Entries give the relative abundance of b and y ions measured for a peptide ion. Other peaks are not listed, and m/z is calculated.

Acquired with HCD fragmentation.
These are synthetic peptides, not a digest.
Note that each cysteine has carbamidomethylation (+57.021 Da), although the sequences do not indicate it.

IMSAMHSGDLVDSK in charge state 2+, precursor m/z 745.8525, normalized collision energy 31
147.113 = 20.0 <y1>
234.145 = 100.0 <y2>
245.132 = 26.0 <b2>
332.164 = 15.0 <b3>
349.172 = 43.0 <y3>
403.201 = 14.0 <b4>
448.240 = 11.0 <y4>
479.235 = 25.0 <y9^2>
534.241 = 5.0 <b5>
544.756 = 11.0 <y10^2>
561.324 = 20.0 <y5>
580.274 = 11.0 <y11^2>
623.790 = 51.0 <y12^2>
671.300 = 22.0 <b6>
676.351 = 2.0 <y6>
689.310 = 44.0 <y13^2>
733.373 = 25.0 <y7>
758.332 = 9.0 <b7>
815.354 = 2.0 <b8>
820.405 = 59.0 <y8>
930.381 = 27.0 <b9>
957.464 = 62.0 <y9>
1043.465 = 22.0 <b10>
1088.504 = 26.0 <y10>
1142.533 = 17.0 <b11>
1159.541 = 10.0 <y11>
1246.573 = 39.0 <y12>
1257.560 = 36.0 <b12>
1344.592 = 5.0 <b13>
1377.614 = 4.0 <y13>

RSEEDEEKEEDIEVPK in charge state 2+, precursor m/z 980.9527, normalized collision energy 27
147.113 = 7.0 <y1>
244.166 = 96.0 <y2>
343.234 = 26.0 <y3>
472.277 = 7.0 <y4>
585.361 = 19.0 <y5>
617.253 = 17.0 <b5>
688.776 = 11.0 <b11^2>
700.388 = 7.0 <y6>
746.295 = 10.0 <b6>
809.839 = 29.0 <b13^2>
859.374 = 100.0 <b14^2>
875.338 = 14.0 <b7>
907.900 = 21.0 <b15^2>
1261.518 = 11.0 <b10>
1344.653 = 10.0 <y11>
1376.545 = 23.0 <b11>
1618.672 = 22.0 <b13>
1717.765 = 61.0 <y14>

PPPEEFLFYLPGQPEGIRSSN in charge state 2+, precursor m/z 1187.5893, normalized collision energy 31
195.113 = 14.1 <b2>
421.208 = 18.3 <b4>
463.226 = 5.6 <y4>
550.251 = 26.8 <b5>
571.283 = 2.8 <y11^2>
633.331 = 12.7 <y6>
697.319 = 15.5 <b6>
810.403 = 23.9 <b7>
859.427 = 25.3 <y8>
957.472 = 16.9 <b8>
1044.507 = 5.6 <y10>
1090.537 = 4.2 <y19^2>
1120.535 = 18.3 <b9>
1121.563 = 16.9 <b20^2>
1139.063 = 56.3 <y20^2>
1141.560 = 100.0 <y11>
1233.619 = 29.6 <b10>
1254.644 = 28.2 <y12>
1417.707 = 21.1 <y13>
1515.752 = 4.2 <b13>
1564.775 = 19.7 <y14>
1677.859 = 2.8 <y15>
1824.928 = 2.8 <y16>

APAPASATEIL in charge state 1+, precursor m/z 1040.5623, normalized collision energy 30
169.097 = 66.0 <b2>
240.134 = 50.0 <b3>
245.186 = 7.0 <y2>
337.187 = 84.0 <b4>
408.224 = 60.0 <b5>
495.256 = 46.0 <b6>
566.293 = 53.0 <b7>
667.341 = 24.0 <b8>
796.384 = 100.0 <b9>
801.435 = 83.0 <y8>
872.472 = 7.0 <y9>
909.468 = 63.0 <b10>
969.525 = 10.0 <y10>

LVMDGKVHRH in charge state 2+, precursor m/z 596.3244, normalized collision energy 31
156.077 = 55.0 <y1>
213.160 = 69.0 <b2>
312.178 = 18.0 <y2>
367.214 = 16.0 <y6^2>
424.728 = 30.0 <y7^2>
449.237 = 24.0 <y3>
490.248 = 100.0 <y8^2>
518.790 = 16.0 <b9^2>
539.782 = 41.0 <y9^2>
548.305 = 38.0 <y4>
733.422 = 52.0 <y6>
848.449 = 40.0 <y7>
979.489 = 66.0 <y8>
1036.572 = 17.0 <b9>

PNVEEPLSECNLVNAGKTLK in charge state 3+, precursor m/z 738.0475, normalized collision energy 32
147.113 = 15.0 <y1>
212.103 = 100.0 <b2>
260.197 = 8.0 <y2>
311.171 = 43.0 <b3>
361.245 = 20.0 <y3>
366.224 = 5.0 <y7^2>
415.758 = 5.0 <y8^2>
440.214 = 29.0 <b4>
489.340 = 6.0 <y4>
529.322 = 3.0 <y10^2>
546.361 = 25.0 <y5>
569.257 = 74.0 <b5>
609.337 = 8.0 <y11^2>
617.398 = 27.0 <y6>
666.309 = 11.0 <b6>
673.858 = 3.0 <y12^2>
717.375 = 13.0 <y13^2>
731.441 = 89.0 <y7>
773.917 = 4.0 <y14^2>
779.393 = 26.0 <b7>
822.443 = 58.0 <y15^2>
830.509 = 75.0 <y8>
866.425 = 10.0 <b8>
886.964 = 6.0 <y16^2>
943.594 = 16.0 <y9>
951.485 = 6.0 <y17^2>
995.468 = 10.0 <b9>
1001.020 = 7.0 <y18^2>
1057.636 = 22.0 <y10>
1058.041 = 3.0 <y19^2>
1155.499 = 6.0 <b10>
1217.667 = 17.0 <y11>
1269.542 = 11.0 <b11>
1346.710 = 7.0 <y12>
1382.626 = 3.0 <b12>
1433.742 = 16.0 <y13>
1546.826 = 2.0 <y14>
1643.879 = 6.0 <y15>

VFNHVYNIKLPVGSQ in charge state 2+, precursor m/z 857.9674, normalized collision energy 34
147.076 = 28.0 <y1>
234.108 = 12.0 <y2>
247.144 = 9.0 <b2>
291.130 = 17.0 <y3>
361.187 = 5.0 <b3>
390.198 = 7.0 <y4>
487.251 = 100.0 <y5>
498.246 = 49.0 <b4>
597.314 = 45.0 <b5>
600.335 = 21.0 <y6>
614.846 = 7.0 <b10^2>
663.372 = 3.0 <b11^2>
677.878 = 4.0 <y12^2>
728.430 = 11.0 <y7>
734.899 = 2.0 <y13^2>
760.378 = 15.0 <b6>
841.514 = 4.0 <y8>
874.421 = 24.0 <b7>
955.557 = 5.0 <y9>
987.505 = 33.0 <b8>
1115.600 = 6.0 <b9>
1118.620 = 10.0 <y10>
1217.689 = 5.0 <y11>
1228.684 = 8.0 <b10>
1354.748 = 2.0 <y12>

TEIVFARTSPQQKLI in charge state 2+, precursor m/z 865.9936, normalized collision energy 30
231.098 = 57.0 <b2>
245.186 = 5.0 <y2>
344.182 = 47.0 <b3>
373.281 = 15.0 <y3>
443.250 = 14.0 <b4>
501.340 = 3.0 <y4>
644.872 = 3.0 <y11^2>
679.857 = 6.0 <b12^2>
694.406 = 5.0 <y12^2>
726.451 = 10.0 <y6>
743.904 = 5.0 <b13^2>
750.948 = 10.0 <y13^2>
800.446 = 100.0 <b14^2>
817.457 = 9.0 <b7>
918.504 = 5.0 <b8>
1005.536 = 30.0 <b9>
1070.632 = 3.0 <y9>
1141.669 = 7.0 <y10>
1230.648 = 22.0 <b11>
1288.737 = 13.0 <y11>
1358.706 = 30.0 <b12>
1387.806 = 4.0 <y12>
1486.801 = 2.0 <b13>

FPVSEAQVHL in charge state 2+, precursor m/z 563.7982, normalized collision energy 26
245.128 = 29.0 <b2>
269.161 = 17.0 <y2>
344.197 = 13.0 <b3>
368.229 = 4.0 <y3>
431.229 = 3.0 <b4>
441.738 = 2.0 <y8^2>
490.264 = 100.0 <y9^2>
496.288 = 3.0 <y4>
498.251 = 25.0 <b9^2>
560.271 = 3.0 <b5>
567.325 = 10.0 <y5>
696.367 = 10.0 <y6>
759.367 = 5.0 <b7>
783.400 = 63.0 <y7>
858.436 = 9.0 <b8>
882.468 = 45.0 <y8>
979.521 = 10.0 <y9>

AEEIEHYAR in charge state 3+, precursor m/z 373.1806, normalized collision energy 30
175.119 = 46.0 <y1>
201.087 = 29.0 <b2>
246.156 = 36.0 <y2>
273.643 = 77.0 <y4^2>
338.164 = 17.0 <y5^2>
355.161 = 1.0 <b6^2>
394.706 = 22.0 <y6^2>
409.219 = 100.0 <y3>
459.227 = 12.0 <y7^2>
523.749 = 5.0 <y8^2>
546.278 = 93.0 <y4>
675.321 = 94.0 <y5>
788.405 = 22.0 <y6>

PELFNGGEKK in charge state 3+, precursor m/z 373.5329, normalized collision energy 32
138.108 = 2.0 <y2^2>
147.113 = 15.0 <y1>
227.103 = 100.0 <b2>
231.140 = 6.0 <y4^2>
259.650 = 9.0 <y5^2>
275.208 = 27.0 <y2>
316.672 = 1.0 <y6^2>
340.187 = 79.0 <b3>
390.206 = 8.0 <y7^2>
404.250 = 4.0 <y3>
446.748 = 1.0 <y8^2>
461.272 = 14.0 <y4>
487.255 = 13.0 <b4>
518.293 = 47.0 <y5>
601.298 = 2.0 <b5>
632.336 = 18.0 <y6>
779.405 = 15.0 <y7>